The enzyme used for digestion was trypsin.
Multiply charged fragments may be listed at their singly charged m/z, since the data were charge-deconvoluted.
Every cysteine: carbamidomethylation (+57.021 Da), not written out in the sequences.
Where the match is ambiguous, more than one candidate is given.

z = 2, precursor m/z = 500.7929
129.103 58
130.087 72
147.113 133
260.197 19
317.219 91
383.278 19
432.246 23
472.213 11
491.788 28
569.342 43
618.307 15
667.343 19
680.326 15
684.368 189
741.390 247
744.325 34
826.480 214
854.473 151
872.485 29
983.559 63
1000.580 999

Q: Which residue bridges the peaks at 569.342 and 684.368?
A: Observed difference: 115.026. Matching residue: aspartate (D). Residue mass: 115.027.

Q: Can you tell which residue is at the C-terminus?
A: Lysine (K).

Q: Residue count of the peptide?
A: It has 9 residues.

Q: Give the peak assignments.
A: 147.113 (y1); 260.197 (y2); 317.219 (y3); 432.246 (y4); 618.307 (y6); 383.278 (b3); 569.342 (b5); 684.368 (b6); 741.390 (b7); 854.473 (b8); 129.103 (y1-H2O); 130.087 (y1-NH3); 667.343 (b6-NH3); 826.480 (a8); 491.788 (p-H2O(2+)); 1000.580 (p)

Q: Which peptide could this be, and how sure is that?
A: RLIGEDGLK
Assignment confidence: 99%

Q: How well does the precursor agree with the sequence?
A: The expected m/z is 500.7929, making the error 0.0 ppm.

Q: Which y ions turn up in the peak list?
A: y1, y2, y3, y4 and y6.

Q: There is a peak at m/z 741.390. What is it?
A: Peak m/z 741.390 -> b7: the first 7 residues (RLIGEDG), charge 1+.